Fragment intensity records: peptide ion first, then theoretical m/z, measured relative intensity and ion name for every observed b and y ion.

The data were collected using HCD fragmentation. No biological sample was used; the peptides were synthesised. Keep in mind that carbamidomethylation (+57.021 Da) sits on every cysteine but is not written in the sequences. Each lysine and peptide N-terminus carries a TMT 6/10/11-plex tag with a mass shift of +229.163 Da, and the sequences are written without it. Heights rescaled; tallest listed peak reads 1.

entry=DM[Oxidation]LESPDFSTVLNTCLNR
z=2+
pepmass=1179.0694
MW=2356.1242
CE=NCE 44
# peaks
345.197,"1.00"[b1] 175.119,"0.29"[y1] 1324.668,"0.17"[y11] 492.233,"0.11"[b2] 562.277,"0.09"[y4]
663.324,"0.08"[y5] 821.391,"0.08"[b5] 289.162,"0.07"[y2] 734.359,"0.07"[b4] 989.520,"0.07"[y8]
402.246,"0.06"[y3] 777.367,"0.06"[y6] 890.451,"0.06"[y7] 1033.471,"0.05"[b7] 1536.748,"0.05"[y13]
605.317,"0.04"[b3] 1090.567,"0.04"[y9] 1177.599,"0.04"[y10] 1623.780,"0.02"[y14] 1439.695,"0.01"[y12]

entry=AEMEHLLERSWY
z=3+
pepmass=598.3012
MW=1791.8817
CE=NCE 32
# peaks
690.333,"1.00"[b4] 853.420,"0.88"[y6] 414.200,"0.76"[b5^2] 966.504,"0.63"[y7] 740.336,"0.24"[y5]
561.290,"0.16"[b3] 827.392,"0.15"[b5] 470.742,"0.13"[b6^2] 552.285,"0.12"[y8^2] 430.250,"0.11"[b2]
806.411,"0.08"[b11^2] 1103.563,"0.08"[y8] 182.081,"0.07"[y1] 611.294,"0.07"[y4] 713.372,"0.06"[b10^2]
527.284,"0.04"[b7^2] 591.805,"0.03"[b8^2] 669.856,"0.03"[b9^2] 301.207,"0.02"[b1] 940.476,"0.02"[b6]
682.327,"0.01"[y10^2] 1053.560,"0.01"[b7] 1232.606,"0.01"[y9]

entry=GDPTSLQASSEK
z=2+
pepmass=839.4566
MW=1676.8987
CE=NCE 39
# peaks
402.219,"1.00"[b2] 376.276,"0.21"[y1] 679.382,"0.10"[y4] 750.419,"0.10"[y5] 1276.695,"0.10"[y10]
592.350,"0.08"[y3] 287.192,"0.07"[b1] 687.351,"0.07"[b5] 928.494,"0.06"[b7] 505.318,"0.05"[y2]
800.435,"0.05"[b6] 878.478,"0.05"[y6] 600.319,"0.04"[b4] 991.562,"0.03"[y7] 999.531,"0.03"[b8]
1078.594,"0.03"[y8] 499.271,"0.02"[b3] 1086.563,"0.01"[b9]

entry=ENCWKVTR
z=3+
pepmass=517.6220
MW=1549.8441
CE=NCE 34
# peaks
588.815,"1.00"[b5^2] 175.119,"0.82"[y1] 688.873,"0.71"[b7^2] 638.350,"0.53"[b6^2] 596.827,"0.35"[y7^2]
359.213,"0.18"[b1] 633.286,"0.18"[b3] 473.256,"0.12"[b2] 276.167,"0.06"[y2] 375.235,"0.06"[y3]
459.790,"0.06"[y5^2] 539.805,"0.06"[y6^2]